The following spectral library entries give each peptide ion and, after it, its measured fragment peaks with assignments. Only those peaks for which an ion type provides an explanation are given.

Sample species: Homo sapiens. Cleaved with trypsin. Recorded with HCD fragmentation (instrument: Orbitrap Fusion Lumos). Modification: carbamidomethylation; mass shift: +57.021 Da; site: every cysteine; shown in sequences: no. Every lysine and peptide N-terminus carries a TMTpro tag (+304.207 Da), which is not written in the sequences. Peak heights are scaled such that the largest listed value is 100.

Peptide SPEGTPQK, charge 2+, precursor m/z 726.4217
<pre>
* 284.124/2 <internal PEG>
* 305.215/14 <tag ion>
* 364.252/11 <a1>
* 385.172/3 <internal PEGT>
* 392.247/69 <b1>
* 451.321/26 <y1>
* 530.802/4 <y7^2>
* 579.379/5 <y2>
* 590.348/3 <a3>
* 610.284/2 <internal PEGTPQ>
* 618.343/16 <b3>
* 675.364/11 <b4>
* 676.432/100 <y3>
* 717.417/15 <parent-H2O^2>
* 748.417/11 <a5>
* 758.401/5 <b5-H2O>
* 776.411/40 <b5>
* 777.480/9 <y4>
* 834.501/19 <y5>
* 963.544/3 <y6>
* 973.527/3 <a7>
* 1001.521/7 <b7>
* 1042.585/6 <y7-H2O>
* 1060.596/64 <y7>
</pre>
ID confidence: confident